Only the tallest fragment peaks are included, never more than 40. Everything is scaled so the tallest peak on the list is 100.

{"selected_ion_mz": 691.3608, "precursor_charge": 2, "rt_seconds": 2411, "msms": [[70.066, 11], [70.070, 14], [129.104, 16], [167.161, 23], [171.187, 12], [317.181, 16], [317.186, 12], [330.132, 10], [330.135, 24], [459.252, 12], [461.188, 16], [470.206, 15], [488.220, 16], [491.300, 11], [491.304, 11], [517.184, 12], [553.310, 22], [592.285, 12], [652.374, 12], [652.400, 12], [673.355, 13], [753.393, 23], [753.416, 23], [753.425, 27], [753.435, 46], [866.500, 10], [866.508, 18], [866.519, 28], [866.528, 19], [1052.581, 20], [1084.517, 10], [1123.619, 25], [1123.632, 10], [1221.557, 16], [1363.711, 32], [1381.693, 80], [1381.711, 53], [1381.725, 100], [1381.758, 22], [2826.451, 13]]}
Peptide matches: {"EEAWITVSKRY": "probable, 90%"}
Precursor error: +2.4 ppm | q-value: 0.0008 | Protein's organism: Homo sapiens | Measured neutral mass: 1380.707 Da | Residues the ladder does not order: S8-Y11
Identified fragments: 330.132 b3 | 553.310 y4 | 652.374 y5 | 753.425 y6 | 866.508 y7 | 1052.581 y8 | 1123.632 y9 | 1381.711 p

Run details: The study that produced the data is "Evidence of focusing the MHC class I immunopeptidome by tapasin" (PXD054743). The sample derives from Homo sapiens. The study asks whether the peptide-editing chaperone tapasin focuses the MHC class I peptide repertoire toward high-affinity ligands. MHC class I peptides were eluted from 721.220 cells engineered to express tapasin and one of three closely related allomorphs: HLA-B*44:02 (tapasin dependent), HLA-B*44:05 (tapasin independent) or HLA-B*44:05 W147A (tapasin dependent). The peptides of each line were fractionated into pools and analysed by mass spectrometry. Conditions of this sample: strain: LCL 721.220; material: B-lymphoblast cell line; genotype: HLA-B*44:02 with tapasin; extract: MHC class I immunoaffinity purified peptides, acid eluted; fraction: 8. The peptides were measured without protease digestion. The mass spectrometer was TripleTOF 5600.